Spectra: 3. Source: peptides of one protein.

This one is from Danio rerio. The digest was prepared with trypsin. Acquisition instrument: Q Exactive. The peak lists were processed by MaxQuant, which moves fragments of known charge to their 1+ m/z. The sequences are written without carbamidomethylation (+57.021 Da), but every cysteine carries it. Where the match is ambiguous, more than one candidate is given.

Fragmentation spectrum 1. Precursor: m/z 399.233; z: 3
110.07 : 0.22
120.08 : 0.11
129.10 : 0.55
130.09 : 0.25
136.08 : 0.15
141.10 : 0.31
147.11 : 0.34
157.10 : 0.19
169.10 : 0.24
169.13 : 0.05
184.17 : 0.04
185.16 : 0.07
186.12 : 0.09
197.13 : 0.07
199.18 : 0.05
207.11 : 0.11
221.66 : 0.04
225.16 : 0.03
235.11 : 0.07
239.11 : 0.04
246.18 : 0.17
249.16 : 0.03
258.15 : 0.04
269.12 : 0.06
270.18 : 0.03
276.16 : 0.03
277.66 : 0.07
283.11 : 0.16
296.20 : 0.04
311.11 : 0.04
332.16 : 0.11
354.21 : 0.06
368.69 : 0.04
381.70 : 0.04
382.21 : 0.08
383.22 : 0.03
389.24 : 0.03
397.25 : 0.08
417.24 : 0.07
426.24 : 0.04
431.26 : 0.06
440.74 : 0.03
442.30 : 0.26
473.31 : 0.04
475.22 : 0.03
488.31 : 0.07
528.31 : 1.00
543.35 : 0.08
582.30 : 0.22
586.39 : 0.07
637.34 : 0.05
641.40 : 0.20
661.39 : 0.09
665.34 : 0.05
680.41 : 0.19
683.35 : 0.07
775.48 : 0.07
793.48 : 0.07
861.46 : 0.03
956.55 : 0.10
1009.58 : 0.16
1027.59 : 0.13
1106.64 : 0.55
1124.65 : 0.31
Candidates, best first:
- APAYLHTPVVK: very high, 99%
Peaks accounted for:
110.07 : 0.22 "imm. H"
120.08 : 0.11 "n/a"
129.10 : 0.55 "y1-H2O"
130.09 : 0.25 "y1-NH3"
136.08 : 0.15 "imm. Y"
141.10 : 0.31 "a2"
147.11 : 0.34 "y1"
157.10 : 0.19 "n/a"
169.10 : 0.24 "b2"
169.13 : 0.05 "internal-PV-CO"
184.17 : 0.04 "n/a"
185.16 : 0.07 "n/a"
186.12 : 0.09 "n/a"
197.13 : 0.07 "internal-PV"
199.18 : 0.05 "n/a"
207.11 : 0.11 "internal-AY-CO"
221.66 : 0.04 "y4++"
225.16 : 0.03 "n/a"
235.11 : 0.07 "internal-AY"
239.11 : 0.04 "internal-HT"
246.18 : 0.17 "y2"
249.16 : 0.03 "n/a"
258.15 : 0.04 "n/a"
269.12 : 0.06 "n/a"
270.18 : 0.03 "n/a"
276.16 : 0.03 "n/a"
277.66 : 0.07 "n/a"
283.11 : 0.16 "n/a"
296.20 : 0.04 "internal-PVV"
311.11 : 0.04 "n/a"
332.16 : 0.11 "internal-PAY"
354.21 : 0.06 "n/a"
368.69 : 0.04 "b7-H2O++"
381.70 : 0.04 "n/a"
382.21 : 0.08 "n/a"
383.22 : 0.03 "n/a"
389.24 : 0.03 "n/a"
397.25 : 0.08 "y7++"
417.24 : 0.07 "n/a"
426.24 : 0.04 "n/a"
431.26 : 0.06 "n/a"
440.74 : 0.03 "n/a"
442.30 : 0.26 "y4"
473.31 : 0.04 "n/a"
475.22 : 0.03 "n/a"
488.31 : 0.07 "n/a"
528.31 : 1.00 "n/a"
543.35 : 0.08 "y5"
582.30 : 0.22 "internal-PAYLH"
586.39 : 0.07 "n/a"
637.34 : 0.05 "n/a"
641.40 : 0.20 "n/a"
661.39 : 0.09 "n/a"
665.34 : 0.05 "n/a"
680.41 : 0.19 "y6"
683.35 : 0.07 "internal-PAYLHT"
775.48 : 0.07 "y7-H2O"
793.48 : 0.07 "y7"
861.46 : 0.03 "n/a"
956.55 : 0.10 "y8"
1009.58 : 0.16 "y9-H2O"
1027.59 : 0.13 "y9"
1106.64 : 0.55 "y10-H2O"
1124.65 : 0.31 "y10"

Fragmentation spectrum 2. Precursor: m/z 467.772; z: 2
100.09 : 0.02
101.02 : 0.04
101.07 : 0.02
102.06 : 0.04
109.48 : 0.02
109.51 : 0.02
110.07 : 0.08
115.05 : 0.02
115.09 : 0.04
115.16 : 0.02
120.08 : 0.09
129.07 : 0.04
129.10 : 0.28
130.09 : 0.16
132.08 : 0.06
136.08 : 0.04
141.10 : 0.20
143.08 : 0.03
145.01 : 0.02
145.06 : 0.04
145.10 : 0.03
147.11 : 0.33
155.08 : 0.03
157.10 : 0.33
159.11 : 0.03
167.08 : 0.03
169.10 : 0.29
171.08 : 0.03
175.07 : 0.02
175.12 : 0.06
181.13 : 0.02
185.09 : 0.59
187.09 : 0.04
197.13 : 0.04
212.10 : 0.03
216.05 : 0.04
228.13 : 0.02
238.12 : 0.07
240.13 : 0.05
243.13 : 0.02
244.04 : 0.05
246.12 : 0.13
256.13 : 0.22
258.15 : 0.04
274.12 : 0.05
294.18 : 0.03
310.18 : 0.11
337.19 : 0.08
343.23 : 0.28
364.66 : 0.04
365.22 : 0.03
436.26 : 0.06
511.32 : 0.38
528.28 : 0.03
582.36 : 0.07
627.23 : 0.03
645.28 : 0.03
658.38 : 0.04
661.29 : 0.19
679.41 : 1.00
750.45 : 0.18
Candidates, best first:
- SPAPAPAPVK: very high, 99%
Peaks accounted for:
100.09 : 0.02 "n/a"
101.02 : 0.04 "n/a"
101.07 : 0.02 "n/a"
102.06 : 0.04 "n/a"
109.48 : 0.02 "n/a"
109.51 : 0.02 "n/a"
110.07 : 0.08 "n/a"
115.05 : 0.02 "n/a"
115.09 : 0.04 "n/a"
115.16 : 0.02 "n/a"
120.08 : 0.09 "n/a"
129.07 : 0.04 "n/a"
129.10 : 0.28 "y1-H2O"
130.09 : 0.16 "y1-NH3"
132.08 : 0.06 "n/a"
136.08 : 0.04 "n/a"
141.10 : 0.20 "internal-PA-CO"
143.08 : 0.03 "n/a"
145.01 : 0.02 "n/a"
145.06 : 0.04 "n/a"
145.10 : 0.03 "n/a"
147.11 : 0.33 "y1"
155.08 : 0.03 "n/a"
157.10 : 0.33 "a2"
159.11 : 0.03 "n/a"
167.08 : 0.03 "b2-H2O"
169.10 : 0.29 "internal-PA"
171.08 : 0.03 "n/a"
175.07 : 0.02 "n/a"
175.12 : 0.06 "n/a"
181.13 : 0.02 "n/a"
185.09 : 0.59 "b2"
187.09 : 0.04 "n/a"
197.13 : 0.04 "internal-PV"
212.10 : 0.03 "n/a"
216.05 : 0.04 "n/a"
228.13 : 0.02 "a3"
238.12 : 0.07 "b3-H2O"
240.13 : 0.05 "internal-APA"
243.13 : 0.02 "n/a"
244.04 : 0.05 "n/a"
246.12 : 0.13 "n/a"
256.13 : 0.22 "b3"
258.15 : 0.04 "n/a"
274.12 : 0.05 "n/a"
294.18 : 0.03 "n/a"
310.18 : 0.11 "n/a"
337.19 : 0.08 "internal-PAPA"
343.23 : 0.28 "y3"
364.66 : 0.04 "n/a"
365.22 : 0.03 "internal-PAPV"
436.26 : 0.06 "n/a"
511.32 : 0.38 "y5"
528.28 : 0.03 "n/a"
582.36 : 0.07 "y6"
627.23 : 0.03 "n/a"
645.28 : 0.03 "n/a"
658.38 : 0.04 "n/a"
661.29 : 0.19 "n/a"
679.41 : 1.00 "y7"
750.45 : 0.18 "y8"

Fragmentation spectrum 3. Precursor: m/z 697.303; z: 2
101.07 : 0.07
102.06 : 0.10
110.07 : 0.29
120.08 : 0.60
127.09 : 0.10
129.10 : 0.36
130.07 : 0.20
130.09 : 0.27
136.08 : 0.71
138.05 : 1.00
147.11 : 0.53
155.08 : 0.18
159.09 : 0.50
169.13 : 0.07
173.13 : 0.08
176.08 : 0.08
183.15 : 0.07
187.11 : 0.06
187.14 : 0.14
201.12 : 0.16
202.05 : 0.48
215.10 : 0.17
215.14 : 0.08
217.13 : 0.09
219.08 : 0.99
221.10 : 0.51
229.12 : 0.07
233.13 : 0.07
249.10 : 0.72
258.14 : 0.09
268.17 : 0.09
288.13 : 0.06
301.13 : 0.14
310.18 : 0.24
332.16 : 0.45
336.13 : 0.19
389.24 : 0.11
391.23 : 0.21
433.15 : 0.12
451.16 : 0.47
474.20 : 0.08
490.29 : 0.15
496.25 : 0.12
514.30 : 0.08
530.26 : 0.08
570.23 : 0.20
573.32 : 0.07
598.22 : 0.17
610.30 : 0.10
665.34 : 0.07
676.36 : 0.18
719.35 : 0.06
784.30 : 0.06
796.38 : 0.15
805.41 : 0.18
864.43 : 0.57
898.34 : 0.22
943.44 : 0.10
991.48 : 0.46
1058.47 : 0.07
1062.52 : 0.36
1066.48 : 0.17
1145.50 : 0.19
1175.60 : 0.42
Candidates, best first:
- [Gln->pyro-Glu]-QHSDFWNWYK: very high, 99%
Peaks accounted for:
101.07 : 0.07 "imm. Q"
102.06 : 0.10 "n/a"
110.07 : 0.29 "imm. H"
120.08 : 0.60 "imm. F"
127.09 : 0.10 "n/a"
129.10 : 0.36 "y1-H2O"
130.07 : 0.20 "n/a"
130.09 : 0.27 "y1-NH3"
136.08 : 0.71 "imm. Y"
138.05 : 1.00 "n/a"
147.11 : 0.53 "y1"
155.08 : 0.18 "n/a"
159.09 : 0.50 "imm. W"
169.13 : 0.07 "n/a"
173.13 : 0.08 "n/a"
176.08 : 0.08 "n/a"
183.15 : 0.07 "n/a"
187.11 : 0.06 "n/a"
187.14 : 0.14 "n/a"
201.12 : 0.16 "n/a"
202.05 : 0.48 "n/a"
215.10 : 0.17 "n/a"
215.14 : 0.08 "n/a"
217.13 : 0.09 "n/a"
219.08 : 0.99 "n/a"
221.10 : 0.51 "a2"
229.12 : 0.07 "n/a"
233.13 : 0.07 "n/a"
249.10 : 0.72 "b2"
258.14 : 0.09 "n/a"
268.17 : 0.09 "n/a"
288.13 : 0.06 "n/a"
301.13 : 0.14 "internal-WN"
310.18 : 0.24 "y2"
332.16 : 0.45 "n/a"
336.13 : 0.19 "b3"
389.24 : 0.11 "n/a"
391.23 : 0.21 "n/a"
433.15 : 0.12 "b4-H2O"
451.16 : 0.47 "b4"
474.20 : 0.08 "n/a"
490.29 : 0.15 "n/a"
496.25 : 0.12 "y3"
514.30 : 0.08 "n/a"
530.26 : 0.08 "n/a"
570.23 : 0.20 "a5"
573.32 : 0.07 "n/a"
598.22 : 0.17 "b5"
610.30 : 0.10 "y4"
665.34 : 0.07 "n/a"
676.36 : 0.18 "n/a"
719.35 : 0.06 "n/a"
784.30 : 0.06 "b6"
796.38 : 0.15 "y5"
805.41 : 0.18 "n/a"
864.43 : 0.57 "n/a"
898.34 : 0.22 "b7"
943.44 : 0.10 "y6"
991.48 : 0.46 "n/a"
1058.47 : 0.07 "y7"
1062.52 : 0.36 "n/a"
1066.48 : 0.17 "n/a"
1145.50 : 0.19 "y8"
1175.60 : 0.42 "n/a"

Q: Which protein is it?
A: Actinodin1 (and1, E7F5V5).

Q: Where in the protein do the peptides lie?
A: QHSDFWNWYK (64-73), SPAPAPAPVK (179-188), APAYLHTPVVK (189-199).

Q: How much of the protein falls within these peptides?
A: Sequence coverage is 5% (31 of 570 residues).